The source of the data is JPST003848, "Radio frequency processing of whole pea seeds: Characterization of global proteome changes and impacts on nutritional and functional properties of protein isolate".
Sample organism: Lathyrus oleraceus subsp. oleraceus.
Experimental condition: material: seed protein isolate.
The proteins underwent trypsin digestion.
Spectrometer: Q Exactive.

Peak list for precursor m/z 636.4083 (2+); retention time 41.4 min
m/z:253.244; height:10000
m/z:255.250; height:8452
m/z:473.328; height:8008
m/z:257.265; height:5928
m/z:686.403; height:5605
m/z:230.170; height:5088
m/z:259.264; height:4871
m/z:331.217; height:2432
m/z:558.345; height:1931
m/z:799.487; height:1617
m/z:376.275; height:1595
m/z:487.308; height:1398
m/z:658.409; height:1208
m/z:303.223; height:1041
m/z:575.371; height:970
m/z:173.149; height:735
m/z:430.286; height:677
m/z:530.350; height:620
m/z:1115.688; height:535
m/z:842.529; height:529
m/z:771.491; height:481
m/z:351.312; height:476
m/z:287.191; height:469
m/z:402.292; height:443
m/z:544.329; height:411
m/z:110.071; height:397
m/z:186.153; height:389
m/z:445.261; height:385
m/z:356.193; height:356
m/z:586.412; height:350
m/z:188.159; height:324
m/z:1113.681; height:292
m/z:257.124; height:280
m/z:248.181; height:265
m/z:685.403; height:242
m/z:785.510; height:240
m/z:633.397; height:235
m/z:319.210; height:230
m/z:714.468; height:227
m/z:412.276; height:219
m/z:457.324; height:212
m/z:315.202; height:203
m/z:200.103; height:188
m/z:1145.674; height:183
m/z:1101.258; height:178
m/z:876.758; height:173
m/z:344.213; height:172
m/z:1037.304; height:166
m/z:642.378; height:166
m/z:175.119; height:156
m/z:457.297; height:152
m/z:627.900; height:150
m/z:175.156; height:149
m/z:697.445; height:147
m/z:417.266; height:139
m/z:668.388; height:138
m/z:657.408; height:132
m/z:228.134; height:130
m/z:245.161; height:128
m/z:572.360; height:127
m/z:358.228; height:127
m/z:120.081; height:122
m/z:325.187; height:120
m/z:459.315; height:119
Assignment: (tmt)-SLQQIPK(tmt), probability 0.98
PTMs: a TMT 6/10/11-plex tag on the N-terminus and a TMT 6/10/11-plex tag on K7
Calculated monoisotopic mass: 1270.8015 Da
Precursor error: +0.5 ppm
Protein match: Transmembrane protein (KIW84_024010, A0A9D4YJ04)
Position in protein: 142-148
Protein's organism: Pisum sativum
Measured neutral mass: 1270.802 Da
Explained peaks: intact tag at 230.170 | y1 at 376.275 | a2 at 402.292 | b2-H2O at 412.276 | b2 at 430.286 | y2 at 473.328 | a3 at 530.350 | b3 at 558.345 | y3 at 586.412 | parent-NH3++ at 627.900 | a4 at 658.409 | b4-H2O at 668.388 | b4 at 686.403 | y4-NH3 at 697.445 | y4 at 714.468 | a5 at 771.491 | b5 at 799.487 | y5 at 842.529